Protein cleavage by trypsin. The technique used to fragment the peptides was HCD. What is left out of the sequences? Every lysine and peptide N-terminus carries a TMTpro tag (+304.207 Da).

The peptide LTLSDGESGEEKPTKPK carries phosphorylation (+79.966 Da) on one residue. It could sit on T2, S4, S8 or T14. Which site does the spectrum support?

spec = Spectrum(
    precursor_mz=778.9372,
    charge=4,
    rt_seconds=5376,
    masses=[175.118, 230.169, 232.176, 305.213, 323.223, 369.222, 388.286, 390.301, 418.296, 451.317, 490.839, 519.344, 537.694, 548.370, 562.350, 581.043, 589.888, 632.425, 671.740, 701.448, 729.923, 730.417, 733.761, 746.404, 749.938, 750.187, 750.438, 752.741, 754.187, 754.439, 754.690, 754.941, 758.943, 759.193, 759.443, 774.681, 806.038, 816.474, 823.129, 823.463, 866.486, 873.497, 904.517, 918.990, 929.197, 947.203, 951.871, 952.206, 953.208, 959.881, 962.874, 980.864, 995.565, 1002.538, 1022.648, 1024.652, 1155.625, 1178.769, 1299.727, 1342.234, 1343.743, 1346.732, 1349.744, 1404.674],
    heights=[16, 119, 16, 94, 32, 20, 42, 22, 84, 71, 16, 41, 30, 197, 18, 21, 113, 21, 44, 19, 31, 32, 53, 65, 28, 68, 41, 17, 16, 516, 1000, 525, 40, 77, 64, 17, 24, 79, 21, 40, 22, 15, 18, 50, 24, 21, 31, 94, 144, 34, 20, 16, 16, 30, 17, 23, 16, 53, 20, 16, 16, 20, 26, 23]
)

The ion evidence from b2 at 519.344 and b3 at 632.425 matches a modified S4 and not a modification on T2. Agreement with y10³⁺ at 671.740 and y12³⁺ at 733.761 is found for S4 but not for S8. The ion evidence from y5²⁺ at 589.888, y12³⁺ at 733.761 and y5 at 1178.769 matches a modified S4 and not a modification on T14. It sits on S4: LTLS[+79.9663]DGESGEEKPTKPK.

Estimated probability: 95%
Assigned peaks:
754.690 → prec-H3PO4⁴⁺ isotope
754.941 → prec-H3PO4⁴⁺ 2nd isotope
754.439 → prec-H3PO4⁴⁺
548.370 → y2
589.888 → y5²⁺
305.213 → tag ion
418.296 → b1
816.474 → b5-H3PO4
451.317 → y1
733.761 → y12³⁺
1178.769 → y5
918.990 → b12-H3PO4²⁺
671.740 → y10³⁺
519.344 → b2
537.694 → y6³⁺
1002.538 → b7-H3PO4
806.038 → y6²⁺
1404.674 → b11-H3PO4
390.301 → a1
632.425 → b3
701.448 → b4-H3PO4
774.681 → prec-NH3⁴⁺
490.839 → y3²⁺
873.497 → b6-H3PO4